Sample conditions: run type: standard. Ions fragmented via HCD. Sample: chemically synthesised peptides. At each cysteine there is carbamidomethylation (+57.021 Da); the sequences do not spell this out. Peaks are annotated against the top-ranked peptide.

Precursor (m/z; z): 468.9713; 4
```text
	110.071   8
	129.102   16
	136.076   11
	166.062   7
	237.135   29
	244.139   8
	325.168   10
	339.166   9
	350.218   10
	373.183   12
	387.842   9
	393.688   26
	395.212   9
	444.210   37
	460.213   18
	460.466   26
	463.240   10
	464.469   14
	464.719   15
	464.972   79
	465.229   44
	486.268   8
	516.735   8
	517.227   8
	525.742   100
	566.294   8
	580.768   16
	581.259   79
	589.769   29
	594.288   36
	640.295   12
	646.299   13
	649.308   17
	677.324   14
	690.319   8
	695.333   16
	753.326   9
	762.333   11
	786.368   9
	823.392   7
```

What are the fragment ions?
649.308 -> y5; 786.368 -> y6; 393.688 -> y6^2+; 444.210 -> y7^2+; 525.742 -> y8^2+; 589.769 -> y9^2+; 640.295 -> y10^2+; 762.333 -> y12^2+; 237.135 -> b2; 350.218 -> b3; 594.288 -> b5; 695.333 -> b6; 823.392 -> b7; 129.102 -> y1-H2O; 516.735 -> y8-H2O^2+; 517.227 -> y8-NH3^2+; 580.768 -> y9-H2O^2+; 581.259 -> y9-NH3^2+; 753.326 -> y12-H2O^2+; 677.324 -> b6-H2O; 339.166 -> b6-H2O^2+; 566.294 -> a5; 464.469 -> parent-H2O^4+; 464.719 -> parent-NH3^4+; 110.071 -> immonium H; 136.076 -> immonium Y

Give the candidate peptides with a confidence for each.
VHIDETQYTHCERGK
Conf.: secure

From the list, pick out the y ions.
y5, y6, y7, y8, y9, y10 and y12.

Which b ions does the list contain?
b2, b3, b5, b6 and b7.

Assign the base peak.
The ion y8^2+ gives the peak at m/z 525.742; it corresponds to the last 8 residues (YTHCERGK), charge 2+.